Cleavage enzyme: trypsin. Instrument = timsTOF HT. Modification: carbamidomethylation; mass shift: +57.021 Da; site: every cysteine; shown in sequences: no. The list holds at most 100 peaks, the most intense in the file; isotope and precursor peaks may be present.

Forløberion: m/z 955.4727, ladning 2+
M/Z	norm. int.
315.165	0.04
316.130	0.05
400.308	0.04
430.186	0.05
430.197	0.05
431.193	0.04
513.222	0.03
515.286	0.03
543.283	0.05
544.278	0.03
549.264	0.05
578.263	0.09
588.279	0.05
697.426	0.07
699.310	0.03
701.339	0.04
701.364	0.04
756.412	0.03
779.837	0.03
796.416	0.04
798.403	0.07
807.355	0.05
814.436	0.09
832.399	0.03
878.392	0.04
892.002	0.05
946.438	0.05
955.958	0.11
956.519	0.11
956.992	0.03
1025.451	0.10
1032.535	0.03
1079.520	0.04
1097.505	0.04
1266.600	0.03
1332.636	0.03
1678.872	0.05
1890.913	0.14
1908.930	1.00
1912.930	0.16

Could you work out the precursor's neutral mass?
1908.931 Da, from (m/z − 1.00728) × 2.

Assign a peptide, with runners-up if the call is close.
1) IDSNITGLAFAEEECLK (99%)

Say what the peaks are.
315.165,SNI internal
430.197,b4
543.283,b5
549.264,y4
701.339,b7
796.416,b8-H2O
807.355,y6
814.436,b8
832.399,y15-H2O++
878.392,y7
1025.451,y8
1032.535,b10
1266.600,y11

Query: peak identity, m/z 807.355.
What appears at m/z 807.355 is y6, namely the last 6 residues (EEECLK), charge 1+.

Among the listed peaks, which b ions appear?
b4, b5, b7, b8 and b10.